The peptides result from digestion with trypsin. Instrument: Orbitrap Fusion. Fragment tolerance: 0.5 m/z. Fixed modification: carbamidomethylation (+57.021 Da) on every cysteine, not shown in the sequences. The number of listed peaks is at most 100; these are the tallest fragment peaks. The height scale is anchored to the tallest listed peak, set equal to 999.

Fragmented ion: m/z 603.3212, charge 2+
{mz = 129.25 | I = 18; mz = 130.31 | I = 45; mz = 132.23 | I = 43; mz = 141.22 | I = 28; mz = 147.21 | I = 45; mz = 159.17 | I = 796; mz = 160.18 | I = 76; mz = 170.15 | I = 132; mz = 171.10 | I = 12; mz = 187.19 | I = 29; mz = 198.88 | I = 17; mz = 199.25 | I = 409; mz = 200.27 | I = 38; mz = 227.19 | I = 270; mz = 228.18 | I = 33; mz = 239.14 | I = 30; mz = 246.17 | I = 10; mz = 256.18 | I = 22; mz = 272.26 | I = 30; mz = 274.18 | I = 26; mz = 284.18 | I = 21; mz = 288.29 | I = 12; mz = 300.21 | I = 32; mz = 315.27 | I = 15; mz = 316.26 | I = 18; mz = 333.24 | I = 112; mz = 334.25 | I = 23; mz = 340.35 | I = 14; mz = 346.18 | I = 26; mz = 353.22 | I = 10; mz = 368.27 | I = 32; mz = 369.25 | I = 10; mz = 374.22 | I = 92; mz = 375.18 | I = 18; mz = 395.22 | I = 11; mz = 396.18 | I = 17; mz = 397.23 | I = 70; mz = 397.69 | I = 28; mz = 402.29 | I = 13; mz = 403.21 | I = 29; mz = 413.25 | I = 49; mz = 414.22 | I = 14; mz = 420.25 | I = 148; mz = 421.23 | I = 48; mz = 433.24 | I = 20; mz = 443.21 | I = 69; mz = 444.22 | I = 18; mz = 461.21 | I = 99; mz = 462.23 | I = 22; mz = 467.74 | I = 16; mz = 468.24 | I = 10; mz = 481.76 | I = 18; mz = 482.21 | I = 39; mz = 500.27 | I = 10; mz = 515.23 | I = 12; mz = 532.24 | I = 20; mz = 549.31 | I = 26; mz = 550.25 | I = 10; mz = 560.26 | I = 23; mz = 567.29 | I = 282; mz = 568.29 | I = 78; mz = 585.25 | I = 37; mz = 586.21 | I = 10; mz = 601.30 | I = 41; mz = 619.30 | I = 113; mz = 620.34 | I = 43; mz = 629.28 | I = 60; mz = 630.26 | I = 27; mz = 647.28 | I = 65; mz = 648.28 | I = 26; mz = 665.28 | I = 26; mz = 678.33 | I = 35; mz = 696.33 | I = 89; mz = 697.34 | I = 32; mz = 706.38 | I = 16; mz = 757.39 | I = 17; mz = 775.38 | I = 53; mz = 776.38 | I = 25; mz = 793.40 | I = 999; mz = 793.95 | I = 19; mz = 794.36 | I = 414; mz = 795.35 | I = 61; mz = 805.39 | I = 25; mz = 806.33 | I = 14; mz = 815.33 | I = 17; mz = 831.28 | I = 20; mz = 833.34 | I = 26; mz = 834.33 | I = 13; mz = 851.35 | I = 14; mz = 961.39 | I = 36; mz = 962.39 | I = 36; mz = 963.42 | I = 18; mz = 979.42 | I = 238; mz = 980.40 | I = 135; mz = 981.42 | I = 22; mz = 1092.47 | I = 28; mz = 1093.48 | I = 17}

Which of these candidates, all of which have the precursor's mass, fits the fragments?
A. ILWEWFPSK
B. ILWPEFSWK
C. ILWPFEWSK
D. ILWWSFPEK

Option B. The number of matched b and y ions is 8 for A, 12 for B, 10 for C and 8 for D.

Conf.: 0.99
Matched peaks: 147.21 y1; 159.17 Imm-W; 199.25 a2; 227.19 b2; 284.18 y4++; 333.24 y2; 397.23 y6++; 403.21 y3-NH3; 413.25 b3; 414.22 b3 iso1; 420.25 y3; 421.23 y3 iso1; 549.31 y4-H2O; 567.29 y4; 568.29 y4 iso1; 678.33 y5-H2O; 696.33 y5; 697.34 y5 iso1; 775.38 y6-H2O; 793.40 y6; 961.39 y7-H2O; 962.39 y7-NH3; 963.42 y7-NH3 iso1; 979.42 y7; 980.40 y7 iso1; 1092.47 y8; 1093.48 y8 iso1